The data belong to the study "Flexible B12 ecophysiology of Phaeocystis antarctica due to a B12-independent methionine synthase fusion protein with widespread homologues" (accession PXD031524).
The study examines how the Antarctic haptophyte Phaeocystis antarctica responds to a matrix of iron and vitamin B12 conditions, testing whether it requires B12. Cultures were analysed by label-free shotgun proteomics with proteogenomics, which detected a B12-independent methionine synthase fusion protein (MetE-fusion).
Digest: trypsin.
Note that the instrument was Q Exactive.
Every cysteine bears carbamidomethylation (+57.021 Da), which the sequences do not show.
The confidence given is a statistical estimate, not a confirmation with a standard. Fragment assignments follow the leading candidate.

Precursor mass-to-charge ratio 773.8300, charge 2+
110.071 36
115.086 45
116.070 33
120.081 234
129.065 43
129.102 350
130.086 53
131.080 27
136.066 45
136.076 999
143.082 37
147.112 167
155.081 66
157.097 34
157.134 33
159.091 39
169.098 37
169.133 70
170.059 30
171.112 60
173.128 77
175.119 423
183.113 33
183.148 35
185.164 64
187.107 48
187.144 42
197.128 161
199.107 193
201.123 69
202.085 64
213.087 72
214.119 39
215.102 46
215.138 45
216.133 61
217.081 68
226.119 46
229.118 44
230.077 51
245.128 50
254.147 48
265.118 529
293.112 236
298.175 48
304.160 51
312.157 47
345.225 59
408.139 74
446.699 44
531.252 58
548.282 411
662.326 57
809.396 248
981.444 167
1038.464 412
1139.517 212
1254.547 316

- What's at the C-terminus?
  Arginine (R).

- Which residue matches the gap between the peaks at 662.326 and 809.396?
  The residue matching the gap of 147.070 is phenylalanine (F), residue mass 147.068.

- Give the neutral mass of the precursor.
  Mass (neutral) 1545.645 Da, computed as (m/z − 1.00728) × 2.

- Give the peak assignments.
  175.119 (y(1)), 304.160 (y(2)), 548.282 (y(4)), 662.326 (y(5)), 809.396 (y(6)), 981.444 (y(8)), 1038.464 (y(9)), 1139.517 (y(10)), 1254.547 (y(11)), 293.112 (b(2)), 408.139 (b(3)), 531.252 (y(4)-NH3), 265.118 (a(2)), 217.081 (int. DT), 230.077 (int. GGD), 245.128 (int. PF), 120.081 (immonium F), 136.076 (immonium Y)

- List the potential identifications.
  1. YEDTGGDFNPFER - high, 99%